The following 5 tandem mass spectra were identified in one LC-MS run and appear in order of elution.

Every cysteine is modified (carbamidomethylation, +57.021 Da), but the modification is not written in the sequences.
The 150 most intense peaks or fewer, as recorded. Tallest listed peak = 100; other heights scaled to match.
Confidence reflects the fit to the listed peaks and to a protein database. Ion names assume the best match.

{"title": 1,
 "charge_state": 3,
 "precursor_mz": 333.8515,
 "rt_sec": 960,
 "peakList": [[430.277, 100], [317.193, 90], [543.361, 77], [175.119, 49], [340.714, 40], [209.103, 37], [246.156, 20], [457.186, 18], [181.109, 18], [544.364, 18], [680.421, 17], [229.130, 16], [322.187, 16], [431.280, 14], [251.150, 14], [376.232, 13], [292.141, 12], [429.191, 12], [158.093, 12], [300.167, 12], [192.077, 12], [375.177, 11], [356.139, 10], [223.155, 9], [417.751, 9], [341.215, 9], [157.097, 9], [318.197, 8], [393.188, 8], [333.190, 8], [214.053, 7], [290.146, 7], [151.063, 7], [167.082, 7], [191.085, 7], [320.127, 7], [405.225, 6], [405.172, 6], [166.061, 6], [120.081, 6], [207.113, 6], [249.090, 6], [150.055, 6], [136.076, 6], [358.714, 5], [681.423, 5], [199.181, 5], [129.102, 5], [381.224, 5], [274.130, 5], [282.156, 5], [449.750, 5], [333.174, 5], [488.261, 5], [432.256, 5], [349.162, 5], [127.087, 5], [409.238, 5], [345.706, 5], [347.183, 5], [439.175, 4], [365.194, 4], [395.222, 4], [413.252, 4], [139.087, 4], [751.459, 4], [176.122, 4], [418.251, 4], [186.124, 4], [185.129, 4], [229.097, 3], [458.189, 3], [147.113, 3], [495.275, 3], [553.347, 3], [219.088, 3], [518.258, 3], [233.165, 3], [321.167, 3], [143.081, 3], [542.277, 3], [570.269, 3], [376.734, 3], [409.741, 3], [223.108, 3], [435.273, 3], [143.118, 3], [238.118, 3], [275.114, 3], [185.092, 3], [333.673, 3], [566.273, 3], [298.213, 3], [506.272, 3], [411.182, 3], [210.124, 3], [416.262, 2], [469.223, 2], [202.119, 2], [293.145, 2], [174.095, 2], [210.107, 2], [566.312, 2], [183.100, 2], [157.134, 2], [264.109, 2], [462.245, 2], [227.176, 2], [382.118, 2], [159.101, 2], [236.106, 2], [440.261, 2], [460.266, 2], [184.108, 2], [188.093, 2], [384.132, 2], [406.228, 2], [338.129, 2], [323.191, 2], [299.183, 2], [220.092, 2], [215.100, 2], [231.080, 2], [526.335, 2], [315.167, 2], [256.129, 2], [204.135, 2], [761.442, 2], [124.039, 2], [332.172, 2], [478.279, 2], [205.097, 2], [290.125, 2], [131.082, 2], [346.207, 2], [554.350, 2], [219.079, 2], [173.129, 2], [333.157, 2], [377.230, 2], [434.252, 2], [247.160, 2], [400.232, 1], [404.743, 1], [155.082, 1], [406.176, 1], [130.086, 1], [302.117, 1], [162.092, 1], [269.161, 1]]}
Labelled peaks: 430.28 [y4] | 317.19 [y3] | 543.36 [y5] | 175.12 [y1] | 340.71 [y6++] | 209.10 [internal AH] | 246.16 [y2] | 457.19 [b4] | 181.11 [internal AH-CO] | 544.36 [y5 isotope] | 680.42 [y6] | 229.13 [y2-NH3] | 322.19 [internal AHL] | 431.28 [y4 isotope] | 251.15 [internal HL] | 376.23 [y7++] | 429.19 [a4] | 158.09 [y1-NH3] | 300.17 [y3-NH3] | 356.14 [internal M[+15.9949]AH] | 223.16 [internal HL-CO] | 417.75 [y8-CH4SO++] | 341.22 [y6++ isotope] | 318.20 [y3 isotope] | 393.19 [b4-CH4SO] | 191.09 [internal M[+15.9949]A-CO] | 320.13 [b3] | 249.09 [b2] | 681.42 [y6 isotope] | 199.18 [internal LL-CO] | 449.75 [y8++] | 439.18 [b4-H2O] | 413.25 [y4-NH3] | 751.46 [y7] | 176.12 [y1 isotope] | 418.25 [y8-CH4SO++ isotope] | 185.13 [internal LA] | 229.10 [b4++] | 458.19 [b4 isotope] | 143.08 [internal AA] | 542.28 [a5] | 570.27 [b5] | 376.73 [y7++ isotope] | 435.27 [internal AHLL] | 185.09 [b2-CH4SO] | 298.21 [internal LLA] | 506.27 [b5-CH4SO] | 469.22 [internal M[+15.9949]AHL] | 210.11 [internal AH isotope] | 157.13 [internal LA-CO] | 227.18 [internal LL] | 159.10 [y3++] | 323.19 [internal AHL isotope] | 299.18 [y3-H2O] | 231.08 [b2-H2O] | 526.34 [y5-NH3] | 256.13 [b3-CH4SO] | 219.08 [internal M[+15.9949]A] | 247.16 [y2 isotope] | 302.12 [b3-H2O]
Match: TM[+15.9949]AHLLAAR (prob. 0.99)
Chemical formula: C42H74N14O12S | Species: Homo sapiens

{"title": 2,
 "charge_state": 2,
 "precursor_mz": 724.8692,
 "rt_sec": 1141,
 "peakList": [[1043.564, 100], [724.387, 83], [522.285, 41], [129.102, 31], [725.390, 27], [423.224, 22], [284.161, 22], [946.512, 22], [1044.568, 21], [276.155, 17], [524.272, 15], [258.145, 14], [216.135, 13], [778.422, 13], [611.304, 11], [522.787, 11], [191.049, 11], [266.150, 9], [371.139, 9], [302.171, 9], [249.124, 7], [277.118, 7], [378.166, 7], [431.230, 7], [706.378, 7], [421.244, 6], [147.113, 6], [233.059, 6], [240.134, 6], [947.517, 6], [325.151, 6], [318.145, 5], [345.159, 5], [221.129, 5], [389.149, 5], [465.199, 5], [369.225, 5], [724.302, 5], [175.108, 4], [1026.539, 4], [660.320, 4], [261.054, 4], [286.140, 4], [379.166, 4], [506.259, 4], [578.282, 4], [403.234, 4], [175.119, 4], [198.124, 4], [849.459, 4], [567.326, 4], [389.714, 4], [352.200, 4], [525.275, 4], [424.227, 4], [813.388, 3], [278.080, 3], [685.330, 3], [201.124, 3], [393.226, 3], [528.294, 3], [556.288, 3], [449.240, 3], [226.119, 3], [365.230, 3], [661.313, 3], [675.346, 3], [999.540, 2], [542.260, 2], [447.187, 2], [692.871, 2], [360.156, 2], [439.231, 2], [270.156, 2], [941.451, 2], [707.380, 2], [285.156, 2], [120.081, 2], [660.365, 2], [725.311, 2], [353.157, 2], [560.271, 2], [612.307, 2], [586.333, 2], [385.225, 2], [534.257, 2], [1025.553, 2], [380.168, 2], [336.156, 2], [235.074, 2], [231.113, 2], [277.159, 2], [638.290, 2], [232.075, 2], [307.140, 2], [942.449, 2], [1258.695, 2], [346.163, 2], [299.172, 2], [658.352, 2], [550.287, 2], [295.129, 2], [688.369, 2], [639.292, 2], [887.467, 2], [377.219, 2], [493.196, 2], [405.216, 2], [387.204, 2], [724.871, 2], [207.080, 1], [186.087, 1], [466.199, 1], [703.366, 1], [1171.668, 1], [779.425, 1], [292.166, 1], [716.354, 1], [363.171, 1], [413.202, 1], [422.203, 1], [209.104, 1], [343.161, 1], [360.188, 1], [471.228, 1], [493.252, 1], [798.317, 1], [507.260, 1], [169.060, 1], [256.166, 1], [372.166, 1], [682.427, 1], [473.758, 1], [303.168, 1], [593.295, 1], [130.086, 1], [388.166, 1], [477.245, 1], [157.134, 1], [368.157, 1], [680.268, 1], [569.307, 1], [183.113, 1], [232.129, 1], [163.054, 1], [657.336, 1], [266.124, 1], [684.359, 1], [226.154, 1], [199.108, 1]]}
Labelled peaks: 1043.56 [y10] | 522.29 [y10++] | 946.51 [y9] | 1044.57 [y10 isotope] | 778.42 [y7] | 522.79 [y10++ isotope] | 191.05 [b1] | 266.15 [internal PPA] | 947.52 [y9 isotope] | 389.15 [b3-NH3] | 369.23 [y3] | 1026.54 [y10-NH3] | 175.12 [y1] | 849.46 [y8] | 567.33 [y5] | 389.71 [y7++] | 352.20 [y3-NH3] | 278.08 [b2] | 692.87 [precursor-CH4SO++] | 439.23 [b4-CH4SO] | 586.33 [y11++] | 1025.55 [y10-H2O] | 1258.70 [y12] | 724.87 [precursor++] | 1171.67 [y11] | 779.43 [y7 isotope] | 716.35 [precursor-NH3++] | 507.26 [internal PNPTP] | 473.76 [y9++] | 388.17 [b3-H2O] | 477.25 [internal PPAPN] | 163.05 [a1]
Match: [+43.0058]-M[+15.9949]SKPPAPNPTPPR (prob. 0.99)
Chemical formula: C62H101N19O19S | Species: Homo sapiens

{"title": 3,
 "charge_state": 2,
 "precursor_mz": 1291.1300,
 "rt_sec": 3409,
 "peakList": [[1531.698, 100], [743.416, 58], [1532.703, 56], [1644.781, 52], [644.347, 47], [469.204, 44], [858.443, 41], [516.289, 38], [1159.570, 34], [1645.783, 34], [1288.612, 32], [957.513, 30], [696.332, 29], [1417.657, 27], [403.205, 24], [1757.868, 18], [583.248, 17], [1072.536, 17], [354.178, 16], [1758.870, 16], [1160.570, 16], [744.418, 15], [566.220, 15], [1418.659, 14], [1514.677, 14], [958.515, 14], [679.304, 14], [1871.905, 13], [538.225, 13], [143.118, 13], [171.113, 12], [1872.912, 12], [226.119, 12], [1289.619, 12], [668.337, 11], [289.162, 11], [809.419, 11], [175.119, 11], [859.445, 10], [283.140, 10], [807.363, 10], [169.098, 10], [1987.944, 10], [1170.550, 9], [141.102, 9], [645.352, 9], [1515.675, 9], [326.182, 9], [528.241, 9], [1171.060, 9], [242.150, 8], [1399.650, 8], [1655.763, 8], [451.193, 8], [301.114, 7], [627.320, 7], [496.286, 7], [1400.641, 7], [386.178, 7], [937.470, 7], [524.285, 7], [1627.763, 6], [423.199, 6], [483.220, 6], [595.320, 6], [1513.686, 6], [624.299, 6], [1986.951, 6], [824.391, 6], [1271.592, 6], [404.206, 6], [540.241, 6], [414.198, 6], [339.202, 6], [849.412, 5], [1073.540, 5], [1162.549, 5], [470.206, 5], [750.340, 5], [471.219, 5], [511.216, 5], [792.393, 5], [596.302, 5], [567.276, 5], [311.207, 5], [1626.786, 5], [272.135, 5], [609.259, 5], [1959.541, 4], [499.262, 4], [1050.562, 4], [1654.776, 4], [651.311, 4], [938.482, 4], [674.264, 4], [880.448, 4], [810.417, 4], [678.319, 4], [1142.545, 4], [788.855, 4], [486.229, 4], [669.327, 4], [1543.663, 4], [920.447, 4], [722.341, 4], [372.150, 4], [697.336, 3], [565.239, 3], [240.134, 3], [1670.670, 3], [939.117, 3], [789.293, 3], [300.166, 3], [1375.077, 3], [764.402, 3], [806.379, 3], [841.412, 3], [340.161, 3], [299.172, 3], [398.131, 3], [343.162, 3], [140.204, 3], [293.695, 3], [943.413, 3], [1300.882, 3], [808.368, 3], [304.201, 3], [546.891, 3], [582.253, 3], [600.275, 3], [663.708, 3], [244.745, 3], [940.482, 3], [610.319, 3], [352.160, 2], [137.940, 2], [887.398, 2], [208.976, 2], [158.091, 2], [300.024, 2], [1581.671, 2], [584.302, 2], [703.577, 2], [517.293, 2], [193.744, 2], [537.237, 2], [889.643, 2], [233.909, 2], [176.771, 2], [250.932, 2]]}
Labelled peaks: 1531.70 [y13] | 743.42 [y6] | 1532.70 [y13 isotope] | 1644.78 [y14] | 644.35 [y5] | 469.20 [internal PAGGAD] | 858.44 [y7] | 516.29 [y4] | 1159.57 [y10] | 1645.78 [y14 isotope] | 1288.61 [y11] | 957.51 [y8] | 1417.66 [y12] | 403.21 [y3] | 1757.87 [y15] | 1072.54 [y9] | 354.18 [internal PAGGA] | 1758.87 [y15 isotope] | 1160.57 [y10 isotope] | 744.42 [y6 isotope] | 1418.66 [y12 isotope] | 1514.68 [y13-NH3] | 958.52 [y8 isotope] | 1871.91 [y16] | 143.12 [a2] | 171.11 [b2] | 1872.91 [y16 isotope] | 226.12 [internal PAG] | 1289.62 [y11 isotope] | 289.16 [y2] | 175.12 [y1] | 859.45 [y7 isotope] | 283.14 [internal PAGG] | 807.36 [b10-NH3] | 169.10 [internal AP] | 1987.94 [y17 isotope] | 1170.55 [y22++] | 141.10 [internal AP-CO] | 645.35 [y5 isotope] | 1515.68 [y13-NH3 isotope] | 1171.06 [y22++ isotope] | 242.15 [b3] | 1399.65 [y12-H2O] | 301.11 [internal ADN] | 627.32 [y5-NH3] | 496.29 [a7] | 386.18 [y3-NH3] | 937.47 [b11] | 524.29 [b7] | 1627.76 [y14-NH3] | 595.32 [b8] | 1513.69 [y13-H2O] | 1986.95 [y17] | 824.39 [b10] | 1271.59 [y11-NH3] | 404.21 [y3 isotope] | 414.20 [internal ADNL] | 339.20 [b4] | 1073.54 [y9 isotope] | 470.21 [internal PAGGAD isotope] | 311.21 [a4] | 1626.79 [y14-H2O] | 272.14 [y2-NH3] | 499.26 [y4-NH3] | 1050.56 [b12] | 938.48 [b11 isotope] | 1142.55 [y10-NH3] | 920.45 [b11-NH3] | 240.13 [internal APA] | 806.38 [b10-H2O] | 841.41 [y7-NH3] | 343.16 [internal DNL] | 808.37 [b10-NH3 isotope] | 940.48 [y8-NH3] | 158.09 [y1-NH3] | 517.29 [y4 isotope]
Match: GLAPAGGADNLINEESDVDVQLNNR (prob. 0.99)
Chemical formula: C106H173N33O42 | Species: Homo sapiens

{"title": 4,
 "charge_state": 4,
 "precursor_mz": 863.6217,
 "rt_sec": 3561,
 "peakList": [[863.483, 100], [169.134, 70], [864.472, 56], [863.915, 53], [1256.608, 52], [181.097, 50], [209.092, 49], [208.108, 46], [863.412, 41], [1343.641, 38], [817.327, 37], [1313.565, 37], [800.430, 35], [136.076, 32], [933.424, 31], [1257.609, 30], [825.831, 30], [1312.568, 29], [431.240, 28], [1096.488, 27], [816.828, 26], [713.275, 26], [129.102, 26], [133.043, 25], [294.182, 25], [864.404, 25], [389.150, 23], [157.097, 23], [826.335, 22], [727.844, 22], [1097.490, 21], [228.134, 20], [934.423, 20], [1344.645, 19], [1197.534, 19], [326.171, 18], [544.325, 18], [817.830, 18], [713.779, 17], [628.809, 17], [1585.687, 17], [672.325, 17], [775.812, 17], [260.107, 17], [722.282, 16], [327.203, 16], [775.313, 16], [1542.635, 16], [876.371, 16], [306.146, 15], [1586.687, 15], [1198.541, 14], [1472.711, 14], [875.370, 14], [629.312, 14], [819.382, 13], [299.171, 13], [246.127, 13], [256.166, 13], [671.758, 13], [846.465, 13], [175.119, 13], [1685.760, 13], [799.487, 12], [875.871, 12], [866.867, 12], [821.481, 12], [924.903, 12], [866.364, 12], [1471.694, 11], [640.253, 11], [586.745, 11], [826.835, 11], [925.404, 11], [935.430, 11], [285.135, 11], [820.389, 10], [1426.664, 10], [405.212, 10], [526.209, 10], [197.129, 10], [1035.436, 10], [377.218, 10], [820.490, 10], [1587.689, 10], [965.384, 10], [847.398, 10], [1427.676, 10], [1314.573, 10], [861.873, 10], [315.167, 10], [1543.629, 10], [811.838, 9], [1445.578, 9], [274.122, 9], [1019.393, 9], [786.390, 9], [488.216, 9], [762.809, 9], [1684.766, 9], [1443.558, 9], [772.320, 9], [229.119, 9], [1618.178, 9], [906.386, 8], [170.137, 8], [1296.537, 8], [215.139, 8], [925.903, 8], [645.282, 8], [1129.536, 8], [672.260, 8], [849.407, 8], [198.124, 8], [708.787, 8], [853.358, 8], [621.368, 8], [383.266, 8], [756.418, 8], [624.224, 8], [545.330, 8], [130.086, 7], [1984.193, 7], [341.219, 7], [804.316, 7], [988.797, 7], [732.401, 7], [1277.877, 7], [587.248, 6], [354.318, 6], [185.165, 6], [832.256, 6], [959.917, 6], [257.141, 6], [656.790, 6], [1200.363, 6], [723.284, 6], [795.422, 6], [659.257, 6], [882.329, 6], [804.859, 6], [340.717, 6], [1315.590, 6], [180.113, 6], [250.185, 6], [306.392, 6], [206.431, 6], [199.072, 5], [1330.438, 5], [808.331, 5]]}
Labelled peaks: 209.09 [b2-NH3] | 208.11 [b2-H2O] | 1313.57 [y10 isotope] | 136.08 [Imm-Y] | 933.42 [y7] | 825.83 [b14-H2O++] | 1312.57 [y10] | 431.24 [y3] | 1096.49 [y8] | 129.10 [y1-H2O] | 133.04 [Imm-C(cam)] | 294.18 [y2] | 389.15 [internal CLD] | 826.34 [b14-H2O++ isotope] | 1097.49 [y8 isotope] | 934.42 [y7 isotope] | 1197.53 [y9] | 326.17 [internal PVE] | 544.33 [y4] | 1585.69 [y12] | 775.81 [b13-H2O++ isotope] | 775.31 [b13-H2O++] | 876.37 [b15-H2O++ 2nd isotope] | 306.15 [b3-NH3] | 1586.69 [y12 isotope] | 1198.54 [y9 isotope] | 875.37 [b15-H2O++] | 819.38 [y6] | 1685.76 [y13 isotope] | 875.87 [b15-H2O++ isotope] | 924.90 [b16-H2O++] | 586.75 [b10-H2O++] | 826.84 [b14-H2O++ 2nd isotope] | 925.40 [b16-H2O++ isotope] | 935.43 [y7 2nd isotope] | 820.39 [y6 isotope] | 405.21 [b4-NH3] | 526.21 [internal CDLH] | 1035.44 [b9-H2O] | 1587.69 [y12 2nd isotope] | 1314.57 [y10 2nd isotope] | 1445.58 [b24-H2O++] | 488.22 [internal VCLD] | 1684.77 [y13] | 906.39 [b8-H2O] | 925.90 [b16-H2O++ 2nd isotope] | 198.12 [a2] | 545.33 [y4 isotope] | 130.09 [y1-NH3] | 587.25 [b10-H2O++ isotope] | 656.79 [y10++]
Match: QPPVEEEDEHFDDTVVCLDTYNCDLHFK (prob. 0.90)
Chemical formula: C149H215N37O54S2 | Species: Homo sapiens

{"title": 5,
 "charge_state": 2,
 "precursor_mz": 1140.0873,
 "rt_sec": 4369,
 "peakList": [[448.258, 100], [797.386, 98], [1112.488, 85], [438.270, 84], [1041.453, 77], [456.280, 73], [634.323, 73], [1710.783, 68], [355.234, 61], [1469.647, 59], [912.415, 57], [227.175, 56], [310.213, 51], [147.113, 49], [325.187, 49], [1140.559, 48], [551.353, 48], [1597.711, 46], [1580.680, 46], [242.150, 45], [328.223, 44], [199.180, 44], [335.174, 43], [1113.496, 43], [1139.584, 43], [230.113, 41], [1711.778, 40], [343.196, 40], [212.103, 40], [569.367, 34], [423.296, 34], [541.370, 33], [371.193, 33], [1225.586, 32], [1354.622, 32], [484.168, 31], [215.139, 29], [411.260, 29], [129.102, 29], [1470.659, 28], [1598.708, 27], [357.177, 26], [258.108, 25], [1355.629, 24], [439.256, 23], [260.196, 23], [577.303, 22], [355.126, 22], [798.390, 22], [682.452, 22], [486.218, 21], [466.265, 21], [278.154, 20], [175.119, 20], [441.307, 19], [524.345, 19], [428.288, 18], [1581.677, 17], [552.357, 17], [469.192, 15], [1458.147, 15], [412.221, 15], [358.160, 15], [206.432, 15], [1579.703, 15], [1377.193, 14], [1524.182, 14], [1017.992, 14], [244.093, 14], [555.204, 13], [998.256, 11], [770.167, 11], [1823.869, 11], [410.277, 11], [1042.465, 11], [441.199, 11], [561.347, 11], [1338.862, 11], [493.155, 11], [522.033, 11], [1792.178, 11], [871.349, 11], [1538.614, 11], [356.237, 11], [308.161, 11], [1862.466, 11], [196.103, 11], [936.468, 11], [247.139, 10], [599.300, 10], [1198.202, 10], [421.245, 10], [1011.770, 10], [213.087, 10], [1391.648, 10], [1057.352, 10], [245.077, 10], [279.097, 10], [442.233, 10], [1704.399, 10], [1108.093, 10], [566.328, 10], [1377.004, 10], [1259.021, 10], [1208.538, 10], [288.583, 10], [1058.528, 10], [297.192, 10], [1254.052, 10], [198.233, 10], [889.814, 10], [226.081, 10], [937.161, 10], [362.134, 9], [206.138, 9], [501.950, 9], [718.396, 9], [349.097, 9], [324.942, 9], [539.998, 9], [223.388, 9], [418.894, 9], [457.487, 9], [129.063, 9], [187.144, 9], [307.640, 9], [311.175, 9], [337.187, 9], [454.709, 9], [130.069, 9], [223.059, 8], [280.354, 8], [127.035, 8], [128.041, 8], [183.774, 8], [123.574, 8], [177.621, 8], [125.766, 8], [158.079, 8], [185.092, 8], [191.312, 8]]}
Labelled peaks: 448.26 [y4] | 797.39 [y7] | 1112.49 [y10] | 438.27 [b4-H2O] | 1041.45 [y9] | 456.28 [b4] | 634.32 [y6] | 1710.78 [y15] | 355.23 [b3] | 1469.65 [y13] | 912.42 [y8] | 227.18 [b2] | 310.21 [internal TLL-H2O] | 147.11 [y1] | 325.19 [internal LQT-H2O] | 551.35 [b5-H2O] | 1597.71 [y14] | 1580.68 [y14-NH3] | 242.15 [internal LQ] | 328.22 [internal TLL] | 199.18 [a2] | 335.17 [y3] | 1113.50 [y10 isotope] | 230.11 [internal QT] | 1711.78 [y15 isotope] | 343.20 [internal LQT] | 212.10 [internal QT-H2O] | 569.37 [b5] | 541.37 [a5] | 1225.59 [y11] | 1354.62 [y12] | 215.14 [internal TL] | 129.10 [y1-H2O] | 1470.66 [y13 isotope] | 1598.71 [y14 isotope] | 357.18 [internal LQD] | 1355.63 [y12 isotope] | 439.26 [b4-NH3] | 577.30 [y5] | 798.39 [y7 isotope] | 682.45 [b6] | 486.22 [internal LQDE] | 278.15 [y2] | 428.29 [a4] | 1581.68 [y14-NH3 isotope] | 552.36 [b5-H2O isotope] | 358.16 [internal DEI] | 1579.70 [y14-H2O] | 1017.99 [y18-H2O++] | 244.09 [internal QD] | 1823.87 [y16] | 1042.47 [y9 isotope] | 356.24 [b3 isotope] | 245.08 [internal DE] | 279.10 [internal DY] | 1208.54 [y11-NH3] | 187.14 [internal TL-CO]
Match: LLQTLLQDEIAEDYGELGMK (prob. 0.90)
Chemical formula: C100H163N23O35S | Species: Homo sapiens

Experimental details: The sample was prepared from Homo sapiens. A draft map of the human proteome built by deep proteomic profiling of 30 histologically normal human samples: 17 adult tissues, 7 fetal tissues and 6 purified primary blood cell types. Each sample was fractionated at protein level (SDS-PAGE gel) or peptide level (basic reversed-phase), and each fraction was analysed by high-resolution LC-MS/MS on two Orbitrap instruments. Experimental condition: clinical group: histologically normal; time: adult; material: CD4+ T cells; extract: basic reversed-phase peptide fractionation; method: basic reversed-phase fractionation, LTQ Orbitrap Elite; fraction: 18. The method of fragmentation was HCD.